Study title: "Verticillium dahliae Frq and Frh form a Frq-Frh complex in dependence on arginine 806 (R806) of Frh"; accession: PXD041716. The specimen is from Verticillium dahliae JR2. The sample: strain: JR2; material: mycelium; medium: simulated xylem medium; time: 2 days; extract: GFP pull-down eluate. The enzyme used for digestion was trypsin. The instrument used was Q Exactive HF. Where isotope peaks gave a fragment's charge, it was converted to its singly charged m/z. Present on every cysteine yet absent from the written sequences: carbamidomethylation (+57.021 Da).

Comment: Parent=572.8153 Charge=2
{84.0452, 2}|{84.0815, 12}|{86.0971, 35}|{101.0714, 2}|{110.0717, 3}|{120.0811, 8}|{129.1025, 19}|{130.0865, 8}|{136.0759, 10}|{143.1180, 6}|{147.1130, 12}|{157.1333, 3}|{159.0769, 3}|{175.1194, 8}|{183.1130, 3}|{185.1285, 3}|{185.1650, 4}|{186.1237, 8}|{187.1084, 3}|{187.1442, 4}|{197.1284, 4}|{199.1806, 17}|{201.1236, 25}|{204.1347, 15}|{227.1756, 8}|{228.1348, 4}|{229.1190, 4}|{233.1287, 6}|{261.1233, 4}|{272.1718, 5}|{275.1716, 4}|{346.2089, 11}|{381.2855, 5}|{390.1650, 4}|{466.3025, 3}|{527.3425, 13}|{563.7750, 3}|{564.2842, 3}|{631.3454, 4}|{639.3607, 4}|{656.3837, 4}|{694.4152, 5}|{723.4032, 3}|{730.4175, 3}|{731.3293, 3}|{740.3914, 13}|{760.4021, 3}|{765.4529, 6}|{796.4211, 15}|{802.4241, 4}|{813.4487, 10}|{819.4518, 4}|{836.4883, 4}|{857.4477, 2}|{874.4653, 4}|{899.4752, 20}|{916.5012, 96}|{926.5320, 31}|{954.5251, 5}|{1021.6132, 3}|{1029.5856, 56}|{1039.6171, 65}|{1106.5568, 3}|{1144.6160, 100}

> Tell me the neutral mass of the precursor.
The expression (m/z − 1.00728) × 2 evaluates to 1143.616 Da.

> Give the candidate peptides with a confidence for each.
DLPYEVRPR (good)

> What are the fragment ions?
84.0452 -> E-18 immonium; 86.0971 -> L/I immonium; 136.0759 -> Y immonium; 175.1194 -> y1; 201.1236 -> a2; 229.1190 -> b2; 272.1718 -> y2; 390.1650 -> int(PYE); 527.3425 -> y4; 639.3607 -> y5-17; 656.3837 -> y5; 802.4241 -> y6-17; 819.4518 -> y6; 899.4752 -> y7-17; 916.5012 -> y7; 1029.5856 -> y8; 1144.6160 -> p

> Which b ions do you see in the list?
b2.

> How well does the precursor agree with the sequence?
theoretical_mz=572.8091; error=+10.8 ppm.

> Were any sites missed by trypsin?
Zero.